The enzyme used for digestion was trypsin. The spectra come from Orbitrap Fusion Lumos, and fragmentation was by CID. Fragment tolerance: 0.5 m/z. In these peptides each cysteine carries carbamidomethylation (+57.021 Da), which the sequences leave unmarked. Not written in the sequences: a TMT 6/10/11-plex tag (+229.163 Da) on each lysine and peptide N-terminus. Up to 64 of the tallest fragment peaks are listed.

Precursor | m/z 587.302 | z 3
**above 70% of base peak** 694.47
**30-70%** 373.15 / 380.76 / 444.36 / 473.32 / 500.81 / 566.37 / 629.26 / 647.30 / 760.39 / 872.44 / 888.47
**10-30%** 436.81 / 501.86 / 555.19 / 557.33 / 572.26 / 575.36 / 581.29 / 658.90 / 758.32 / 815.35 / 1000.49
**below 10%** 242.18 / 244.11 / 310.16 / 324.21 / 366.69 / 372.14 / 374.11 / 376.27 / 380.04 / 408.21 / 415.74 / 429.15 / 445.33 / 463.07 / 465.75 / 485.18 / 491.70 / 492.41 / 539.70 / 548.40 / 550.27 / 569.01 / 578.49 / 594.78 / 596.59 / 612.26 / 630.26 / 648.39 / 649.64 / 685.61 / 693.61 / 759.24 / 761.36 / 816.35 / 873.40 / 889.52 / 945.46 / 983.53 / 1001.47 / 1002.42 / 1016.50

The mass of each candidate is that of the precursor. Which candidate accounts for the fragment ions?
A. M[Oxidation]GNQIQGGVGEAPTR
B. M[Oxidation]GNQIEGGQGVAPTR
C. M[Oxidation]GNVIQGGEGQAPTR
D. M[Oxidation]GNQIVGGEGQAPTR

The answer is M[Oxidation]GNVIQGGEGQAPTR, option C.

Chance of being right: 99%
Marked peaks:
mz,ion
373.15,y3
444.36,y4
572.26,y5
629.26,y6
758.32,y7
815.35,y8
408.21,y8^2
872.44,y9
436.81,y9^2
1000.49,y10
500.81,y10^2
647.30,b4
324.21,b4^2
760.39,b5
380.76,b5^2
888.47,b6
945.46,b7
473.32,b7^2
566.37,b9^2
594.78,b10^2
658.90,b11^2
694.47,b12^2
555.19,y5-17
612.26,y6-17
557.33,y11^2 or b9-18^2
581.29,prec-18^3
374.11,y3 isotope
445.33,y4 isotope
648.39,b4 isotope
759.24,y7 isotope
761.36,b5 isotope
816.35,y8 isotope
873.40,y9 isotope
889.52,b6 isotope
1001.47,y10 isotope